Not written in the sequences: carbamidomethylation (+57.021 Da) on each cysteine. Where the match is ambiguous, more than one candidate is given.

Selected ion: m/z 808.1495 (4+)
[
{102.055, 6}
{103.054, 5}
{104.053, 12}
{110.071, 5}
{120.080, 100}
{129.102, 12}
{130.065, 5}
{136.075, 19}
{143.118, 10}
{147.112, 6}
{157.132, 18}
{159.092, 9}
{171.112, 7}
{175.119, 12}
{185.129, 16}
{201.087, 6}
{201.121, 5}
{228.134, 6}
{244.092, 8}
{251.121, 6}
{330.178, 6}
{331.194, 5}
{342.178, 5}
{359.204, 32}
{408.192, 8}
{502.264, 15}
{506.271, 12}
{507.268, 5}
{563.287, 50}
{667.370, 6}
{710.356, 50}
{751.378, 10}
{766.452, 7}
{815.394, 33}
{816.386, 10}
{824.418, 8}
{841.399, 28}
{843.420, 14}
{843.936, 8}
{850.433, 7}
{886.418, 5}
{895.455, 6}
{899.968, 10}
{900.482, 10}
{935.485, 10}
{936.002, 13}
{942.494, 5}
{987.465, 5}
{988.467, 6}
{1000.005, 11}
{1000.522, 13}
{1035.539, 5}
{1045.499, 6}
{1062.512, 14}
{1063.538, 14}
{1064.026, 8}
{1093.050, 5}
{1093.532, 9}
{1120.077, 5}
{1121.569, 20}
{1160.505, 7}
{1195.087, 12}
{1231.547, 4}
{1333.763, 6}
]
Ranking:
#1 AVPRPDDVPDIRPEQLAEADGFMFGFPSR [confident]
Mods: none | Formula: C144H217N39O44S | Monoisotopic mass: 3228.5662 Da | Mass error: +0.8 ppm | Matched intensity: 64% | Backbone bonds with an ion: 17 of 28 | Organism: Arabidopsis thaliana
Peak annotations: 102.055 -> Imm-E, 104.053 -> Imm-M, 120.080 -> Imm-F, 143.118 -> a2, 157.132 -> internal LA-CO, 171.112 -> b2, 175.119 -> y1, 185.129 -> internal LA, 201.087 -> internal AE, 244.092 -> internal ADG, 342.178 -> y3-NH3, 359.204 -> y3, 506.271 -> y4, 563.287 -> y5, 710.356 -> y6, 751.378 -> b7, 841.399 -> y7, 843.420 -> b15^2+, 850.433 -> b8, 899.968 -> b16^2+, 935.485 -> b17^2+, 988.467 -> y8, 1000.005 -> b18^2+, 1035.539 -> b19^2+, 1045.499 -> y9, 1062.512 -> b10, 1093.050 -> b20^2+, 1121.569 -> b21^2+, 1160.505 -> y10, 1195.087 -> b22^2+, 1231.547 -> y11

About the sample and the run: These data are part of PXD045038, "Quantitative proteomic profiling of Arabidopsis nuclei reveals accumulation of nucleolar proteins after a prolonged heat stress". Taxonomy: Arabidopsis thaliana. Recorded for this sample: strain: Col-0; material: seedling nuclei; time: 15-day-old seedlings; medium: MS medium with 1% sucrose; extract: nuclear protein extract. The proteins underwent trypsin digestion. MS instrument: Q Exactive Plus.